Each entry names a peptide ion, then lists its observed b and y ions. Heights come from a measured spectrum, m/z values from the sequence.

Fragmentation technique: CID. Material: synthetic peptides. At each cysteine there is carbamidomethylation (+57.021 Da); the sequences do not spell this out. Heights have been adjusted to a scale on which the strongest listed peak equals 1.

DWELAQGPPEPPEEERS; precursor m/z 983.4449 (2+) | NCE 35
302.114:0.02 b2
391.194:0.02 y3
431.156:0.06 b3
520.236:0.03 y4
535.243:0.01 y9++
544.240:0.06 b4
583.770:0.02 y10++
612.281:0.01 y11++
615.277:0.13 b5
649.279:0.01 y5
676.310:0.01 y12++
711.828:0.03 y13++
743.336:0.12 b6
746.332:0.03 y6
768.370:0.08 y14++
800.357:0.25 b7
832.892:0.06 y15++
843.384:1.00 y7
897.410:0.02 b8
925.931:0.03 y16++
930.924:0.15 b16++
972.427:0.01 y8
994.463:0.01 b9
1069.480:0.05 y9
1123.505:0.46 b10
1166.532:0.52 y10
1220.558:0.01 b11
1223.554:0.53 y11
1317.611:0.01 b12
1351.612:0.15 y12
1422.650:0.10 y13
1446.654:0.02 b13
1535.734:0.03 y14
1575.696:0.02 b14
1664.776:0.01 y15
1704.739:0.02 b15
1860.840:0.01 b16

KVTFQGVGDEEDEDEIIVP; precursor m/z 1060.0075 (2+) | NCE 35
328.223:0.01 y3
329.218:0.01 b3
441.307:0.01 y4
466.745:0.01 b9++
476.287:0.05 b4
531.267:0.01 b10++
570.350:0.01 y5
595.788:0.01 b11++
604.345:0.05 b5
653.302:0.01 b12++
661.367:0.01 b6
685.377:0.01 y6
760.435:0.03 b7
775.336:0.02 b14++
814.419:0.02 y7
817.457:0.01 b8
839.858:0.02 b15++
896.400:0.08 b16++
929.446:0.04 y8
932.484:0.02 b9
952.942:0.37 b17++
1002.476:1.00 b18++
1061.526:0.01 b10
1187.531:0.01 y10
1190.569:0.02 b11
1302.558:0.01 y11
1305.596:0.01 b12
1359.580:0.01 y12
1434.638:0.01 b13
1458.648:0.01 y13
1515.670:0.01 y14
1549.665:0.01 b14
1643.728:0.01 y15
1678.708:0.01 b15
1790.797:0.01 y16
1791.792:0.01 b16
1904.876:0.03 b17

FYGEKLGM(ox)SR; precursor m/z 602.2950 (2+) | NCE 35
175.119:0.02 y1
262.151:0.06 y2
290.150:0.01 y5++
311.139:0.27 b2
313.153:0.01 b5++
354.197:0.10 y6++
368.160:0.18 b3
398.205:0.03 b7++
409.186:0.08 y3
418.718:0.02 y7++
447.229:0.98 y8++
466.208:0.89 y4
471.723:0.06 b8++
497.203:0.46 b4
515.239:0.29 b9++
528.761:0.69 y9++
579.292:1.00 y5
625.298:0.12 b5
707.387:0.65 y6
738.382:0.48 b6
795.404:0.06 b7
836.429:0.12 y7
893.451:0.81 y8
942.439:0.04 b8
1029.471:0.05 b9
1056.514:0.09 y9

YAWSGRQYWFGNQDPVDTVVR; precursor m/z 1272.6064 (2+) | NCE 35
373.256:0.01 y3
421.187:0.01 b3
474.303:0.28 y4
508.219:0.01 b4
565.241:0.01 b5
571.794:0.01 y10++
589.330:0.02 y5
600.304:0.01 y11++
673.309:0.01 b10++
673.839:0.01 y12++
688.399:0.01 y6
721.342:0.02 b6
758.841:0.01 b12++
785.452:1.00 y7
822.871:0.01 b13++
848.410:0.01 y14++
849.400:0.01 b7
880.384:0.01 b14++
900.479:0.01 y8
912.439:0.01 y15++
928.911:0.01 b15++
978.445:0.01 b16++
990.490:0.01 y16++
1012.464:0.02 b8
1019.000:0.01 y17++
1028.537:0.01 y9
1035.958:0.01 b17++
1062.516:0.01 y18++
1136.016:0.01 b19++
1142.580:0.01 y10
1155.556:0.02 y19++
1198.543:0.03 b9
1199.601:0.05 y11
1345.611:0.02 b10
1346.670:0.05 y12
1402.633:0.01 b11
1516.676:0.02 b12
1532.749:0.02 y13
1644.734:0.02 b13
1695.812:0.02 y14
1759.761:0.90 b14
1823.871:0.01 y15
1955.882:0.01 b16
1979.972:0.01 y16

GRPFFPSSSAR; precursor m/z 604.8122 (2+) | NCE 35
175.119:0.03 y1
214.130:0.17 b2
246.156:0.02 y2
254.130:0.01 y5++
302.656:0.01 y6++
303.163:0.01 b5++
311.183:0.01 b3
333.188:0.01 y3
351.690:0.01 b6++
376.190:0.02 y7++
395.206:0.01 b7++
420.220:0.01 y4
438.722:0.01 b8++
449.725:0.01 y8++
458.251:0.05 b4
482.238:0.01 b9++
498.251:0.09 y9++
507.252:0.10 y5
517.756:0.01 b10++
576.301:0.03 y10++
702.372:0.01 b6
751.373:0.15 y7
789.404:0.03 b7
876.436:0.02 b8
898.442:0.04 y8
963.468:0.04 b9
995.495:1.00 y9
1034.505:0.11 b10

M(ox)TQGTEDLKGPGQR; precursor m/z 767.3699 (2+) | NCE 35
249.090:0.02 b2
303.178:0.01 y2
360.199:0.01 y3
377.149:0.04 b3
378.230:0.01 y7++
434.170:0.02 b4
435.743:0.01 y8++
457.252:0.17 y4
500.265:0.01 y9++
514.273:1.00 y5
535.218:0.02 b5
539.248:0.01 b10++
550.788:0.01 y10++
579.299:0.04 y11++
616.285:0.01 b12++
642.368:0.22 y6
643.328:0.15 y12++
664.261:0.03 b6
680.314:0.02 b13++
693.852:0.06 y13++
755.452:0.55 y7
779.288:0.11 b7
870.479:0.16 y8
892.372:0.07 b8
999.522:0.11 y9
1020.467:0.12 b9
1077.488:0.06 b10
1100.569:0.05 y10
1157.591:0.22 y11
1174.541:0.01 b11
1231.562:0.01 b12
1285.650:0.03 y12
1359.621:0.03 b13
1386.697:0.01 y13

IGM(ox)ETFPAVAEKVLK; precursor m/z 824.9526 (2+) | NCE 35
260.197:0.01 y2
318.148:0.02 b3
359.265:0.02 y3
429.276:0.01 y8++
447.191:0.06 b4
477.803:0.01 y9++
487.360:0.06 y4
548.238:0.05 b5
551.337:0.01 y10++
601.861:0.03 y11++
616.403:0.04 y5
645.824:0.01 b12++
666.382:0.01 y12++
687.440:0.16 y6
695.307:0.19 b6
695.358:0.19 b13++
739.900:0.21 y13++
751.900:0.05 b14++
768.411:0.19 y14++
786.508:0.10 y7
857.545:0.04 y8
863.397:0.02 b8
954.598:1.00 y9
962.465:0.05 b9
1033.502:0.02 b10
1101.667:0.31 y10
1162.545:0.03 b11
1202.714:0.17 y11
1290.640:0.02 b12
1331.757:0.09 y12
1389.708:0.07 b13
1478.792:0.01 y13
1502.792:0.06 b14
1535.814:0.01 y14

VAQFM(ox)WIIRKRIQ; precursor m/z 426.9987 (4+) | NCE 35
147.076:0.01 y1
171.113:0.06 b2
182.124:0.01 y4+++
234.157:0.01 y5+++
260.160:0.01 y2
271.852:0.01 y6+++
299.171:0.03 b3
309.547:0.01 y7+++
350.732:0.01 y5++
371.573:0.02 y8+++
407.275:0.12 y6++
416.262:0.01 y3
420.585:0.03 y9+++
430.578:0.01 b10+++
446.240:0.04 b4
463.817:0.12 y7++
482.611:0.01 b11+++
512.294:0.01 y11+++
520.306:0.03 b12+++
535.973:1.00 y12+++
544.357:0.01 y4
556.856:0.35 y8++
581.315:0.01 b9++
593.275:0.02 b5
630.374:0.04 y9++
645.363:0.01 b10++
700.458:0.01 y5
703.908:0.10 y10++
723.414:0.01 b11++
779.354:0.01 b6
803.456:0.01 y12++
892.439:0.01 b7

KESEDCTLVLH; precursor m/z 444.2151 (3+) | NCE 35
156.077:0.11 y1
173.092:0.01 b3++
241.160:0.18 y4++
258.145:0.02 b2
269.161:0.15 y2
291.684:0.19 y5++
295.127:0.03 b5++
345.177:0.03 b3
368.229:1.00 y3
371.699:0.25 y6++
375.142:0.42 b6++
425.666:0.80 b7++
429.213:0.10 y7++
474.219:0.09 b4
481.313:0.83 y4
482.208:0.99 b8++
493.734:0.04 y8++
531.742:0.15 b9++
537.250:0.04 y9++
582.361:0.50 y5
588.284:0.09 b10++
589.246:0.15 b5
601.772:0.10 y10++
742.392:0.03 y6
749.277:0.12 b6
850.325:0.15 b7
857.419:0.01 y7
963.409:0.01 b8
1062.477:0.01 b9

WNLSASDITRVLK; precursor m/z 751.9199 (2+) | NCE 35
260.197:0.07 y2
301.130:0.41 b2
359.265:0.07 y3
365.253:0.01 y6++
414.214:0.17 b3
422.766:0.02 y7++
466.282:0.07 y8++
501.246:0.07 b4
501.801:0.07 y9++
515.366:0.14 y4
545.317:0.12 y10++
572.791:0.21 b10++
601.859:0.39 y11++
616.414:0.49 y5
622.325:0.16 b11++
658.880:0.22 y12++
659.315:0.19 b6
729.498:0.80 y6
774.342:0.09 b7
844.525:0.32 y7
887.426:0.05 b8
931.557:0.72 y8
988.473:0.02 b9
1002.594:0.58 y9
1089.626:1.00 y10
1144.575:0.15 b10
1202.710:0.41 y11
1243.643:0.28 b11
1316.753:0.05 y12
1356.727:0.39 b12

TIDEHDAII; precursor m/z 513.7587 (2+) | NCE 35
215.139:0.07 b2
245.186:0.05 y2
284.658:0.01 y5++
316.223:0.01 y3
330.166:0.01 b3
349.179:0.01 y6++
356.151:0.01 b6++
391.669:0.01 b7++
431.250:0.01 y4
448.211:0.14 b8++
459.209:0.01 b4
463.235:0.01 y8++
568.309:0.01 y5
596.267:0.01 b5
697.352:0.01 y6
711.294:0.01 b6
782.332:0.21 b7
812.378:0.33 y7
895.416:1.00 b8
925.463:0.01 y8

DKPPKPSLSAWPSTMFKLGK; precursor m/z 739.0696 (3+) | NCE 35
244.129:0.02 b2
317.218:0.01 y3
332.195:0.01 b6++
341.182:0.01 b3
362.215:0.01 y6++
412.739:0.01 y7++
432.253:0.01 b8++
438.235:0.01 b4
445.313:0.01 y4
456.255:0.01 y8++
475.769:0.01 b9++
504.781:0.32 y9++
511.287:0.02 b10++
566.330:0.01 b5
592.382:0.04 y5
597.821:0.07 y10++
604.327:0.12 b11++
633.339:0.03 y11++
652.854:0.05 b12++
663.382:0.03 b6
676.855:0.03 y12++
696.370:0.04 b13++
723.422:0.05 y6
733.397:0.01 y13++
750.414:0.01 b7
812.414:0.03 b15++
824.470:0.08 y7
825.440:0.08 y15++
863.499:0.03 b8
885.948:0.03 b16++
889.487:0.02 y16++
911.502:0.10 y8
938.013:0.14 y17++
949.995:0.05 b17++
950.531:0.05 b9
986.540:1.00 y18++
1006.537:0.04 b18++
1008.555:0.49 y9
1021.568:0.09 b10
1035.048:0.04 b19++
1050.587:0.01 y19++
1194.634:0.03 y10
1207.647:0.14 b11
1265.671:0.01 y11
1304.700:0.01 b12
1352.703:0.01 y12
1391.732:0.01 b13
1649.872:0.01 y15

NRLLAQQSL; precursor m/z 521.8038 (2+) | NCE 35
219.134:0.18 y2
249.163:0.01 b4++
271.151:0.09 b2
284.682:0.01 b5++
347.193:0.18 y3
348.711:0.04 b6++
384.235:0.08 b3
412.741:0.10 b7++
456.257:1.00 b8++
464.782:0.02 y8++
475.251:0.17 y4
497.319:0.57 b4
546.288:0.32 y5
568.357:0.36 b5
659.372:0.05 y6
696.415:0.38 b6
772.456:0.11 y7
824.474:0.34 b7
911.506:0.04 b8
928.557:0.01 y8